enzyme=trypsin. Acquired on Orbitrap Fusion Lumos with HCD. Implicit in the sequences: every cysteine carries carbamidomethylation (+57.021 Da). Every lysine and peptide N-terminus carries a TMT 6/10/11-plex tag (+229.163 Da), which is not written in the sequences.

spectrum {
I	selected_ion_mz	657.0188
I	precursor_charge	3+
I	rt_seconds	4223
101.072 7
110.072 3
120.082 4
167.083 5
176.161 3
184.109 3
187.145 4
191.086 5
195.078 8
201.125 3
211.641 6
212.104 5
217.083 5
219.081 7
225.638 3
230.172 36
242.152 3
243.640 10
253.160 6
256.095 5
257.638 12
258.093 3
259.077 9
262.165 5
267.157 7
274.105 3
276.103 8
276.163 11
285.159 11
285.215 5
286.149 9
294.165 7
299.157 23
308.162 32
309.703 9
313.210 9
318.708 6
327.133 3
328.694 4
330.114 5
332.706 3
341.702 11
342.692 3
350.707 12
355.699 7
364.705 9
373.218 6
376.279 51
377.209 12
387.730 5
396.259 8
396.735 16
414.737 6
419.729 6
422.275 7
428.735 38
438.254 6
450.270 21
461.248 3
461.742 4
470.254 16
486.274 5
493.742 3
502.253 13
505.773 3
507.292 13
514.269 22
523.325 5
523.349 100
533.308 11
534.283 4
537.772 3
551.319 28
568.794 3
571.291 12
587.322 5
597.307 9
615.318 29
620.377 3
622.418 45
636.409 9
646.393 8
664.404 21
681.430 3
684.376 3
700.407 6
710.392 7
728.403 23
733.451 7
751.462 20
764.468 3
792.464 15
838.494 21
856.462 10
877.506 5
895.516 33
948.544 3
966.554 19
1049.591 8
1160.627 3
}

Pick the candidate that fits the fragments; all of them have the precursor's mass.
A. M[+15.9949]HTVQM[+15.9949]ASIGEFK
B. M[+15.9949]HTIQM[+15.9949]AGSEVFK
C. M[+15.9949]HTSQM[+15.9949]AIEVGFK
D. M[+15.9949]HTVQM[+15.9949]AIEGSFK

B, that is, M[+15.9949]HTIQM[+15.9949]AGSEVFK. Matches among the b and y ions: 8 for A, 18 for B, 8 for C and 8 for D.

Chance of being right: 99%
Interpreted peaks:
Q immonium	101.072
H immonium	110.072
F immonium	120.082
int M[+15.9949]A-CO	191.086
int SE	217.083
int M[+15.9949]A	219.081
cleaved tag	230.172
int IQ	242.152
int GSE-H2O	256.095
b_2^2	257.638
int GSE	274.105
int QM[+15.9949]	276.103
b_3-H2O^2	299.157
b_3^2	308.162
b_4-H2O^2	355.699
b_4^2	364.705
y_1	376.279
b_1	377.209
b_5-H2O^2	419.729
b_5^2	428.735
b_2-CH4SO	450.270
a_2	486.274
b_6-NH3^2	493.742
b_6^2	502.253
b_2	514.269
y_2	523.349
b_7^2	537.772
b_3-CH4SO	551.319
a_3	587.322
b_3-H2O	597.307
b_3	615.318
y_3	622.418
b_4-CH4SO	664.404
a_4	700.407
b_4-H2O	710.392
b_4	728.403
y_4-H2O	733.451
y_4	751.462
b_5-CH4SO	792.464
y_5	838.494
b_5	856.462
y_6-H2O	877.506
y_6	895.516
y_7-H2O	948.544
y_7	966.554
y_8-CH4SO	1049.591